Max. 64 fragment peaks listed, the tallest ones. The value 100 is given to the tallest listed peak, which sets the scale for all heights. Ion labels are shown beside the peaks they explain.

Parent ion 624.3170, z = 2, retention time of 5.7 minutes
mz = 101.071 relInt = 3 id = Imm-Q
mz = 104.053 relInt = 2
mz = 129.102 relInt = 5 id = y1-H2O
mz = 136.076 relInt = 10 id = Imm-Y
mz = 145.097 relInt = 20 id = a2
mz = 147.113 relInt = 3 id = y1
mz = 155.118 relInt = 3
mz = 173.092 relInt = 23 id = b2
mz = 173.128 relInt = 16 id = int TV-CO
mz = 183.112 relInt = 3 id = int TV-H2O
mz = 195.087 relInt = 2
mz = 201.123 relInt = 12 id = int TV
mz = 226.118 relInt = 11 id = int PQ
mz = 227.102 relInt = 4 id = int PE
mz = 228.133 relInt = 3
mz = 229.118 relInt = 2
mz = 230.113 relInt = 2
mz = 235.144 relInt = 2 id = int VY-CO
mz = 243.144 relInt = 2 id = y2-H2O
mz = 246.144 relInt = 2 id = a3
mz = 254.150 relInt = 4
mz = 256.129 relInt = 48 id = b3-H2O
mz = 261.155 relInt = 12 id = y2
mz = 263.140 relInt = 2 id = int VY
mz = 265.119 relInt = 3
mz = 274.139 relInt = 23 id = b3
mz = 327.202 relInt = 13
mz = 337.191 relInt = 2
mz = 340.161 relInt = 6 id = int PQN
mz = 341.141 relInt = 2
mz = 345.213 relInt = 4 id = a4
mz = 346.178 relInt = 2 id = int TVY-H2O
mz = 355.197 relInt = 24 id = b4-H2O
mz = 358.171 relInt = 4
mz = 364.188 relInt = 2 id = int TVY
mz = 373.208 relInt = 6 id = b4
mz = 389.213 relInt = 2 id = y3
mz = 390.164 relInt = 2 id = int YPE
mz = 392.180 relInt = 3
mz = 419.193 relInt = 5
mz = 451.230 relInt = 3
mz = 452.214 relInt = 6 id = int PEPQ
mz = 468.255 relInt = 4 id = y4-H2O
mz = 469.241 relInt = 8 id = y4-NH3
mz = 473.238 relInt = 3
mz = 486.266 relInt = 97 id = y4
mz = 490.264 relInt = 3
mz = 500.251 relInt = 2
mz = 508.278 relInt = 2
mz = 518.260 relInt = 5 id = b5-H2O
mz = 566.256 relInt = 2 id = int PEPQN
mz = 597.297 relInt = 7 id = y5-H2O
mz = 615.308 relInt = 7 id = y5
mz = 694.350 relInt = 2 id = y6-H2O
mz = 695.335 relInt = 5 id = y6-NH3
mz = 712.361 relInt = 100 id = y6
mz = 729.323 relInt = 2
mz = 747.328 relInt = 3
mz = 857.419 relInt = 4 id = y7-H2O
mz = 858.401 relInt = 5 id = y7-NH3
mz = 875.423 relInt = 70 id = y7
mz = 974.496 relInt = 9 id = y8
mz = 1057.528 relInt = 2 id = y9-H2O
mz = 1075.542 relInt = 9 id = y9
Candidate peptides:
- TATVYPEPQNK (confidence 99%)
Modified residues: none
Bond coverage: 9 of 10
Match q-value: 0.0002

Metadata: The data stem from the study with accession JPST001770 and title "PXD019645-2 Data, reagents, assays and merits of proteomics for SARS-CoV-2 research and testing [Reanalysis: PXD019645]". Cleaved with trypsin. Data acquired on Orbitrap Fusion Lumos.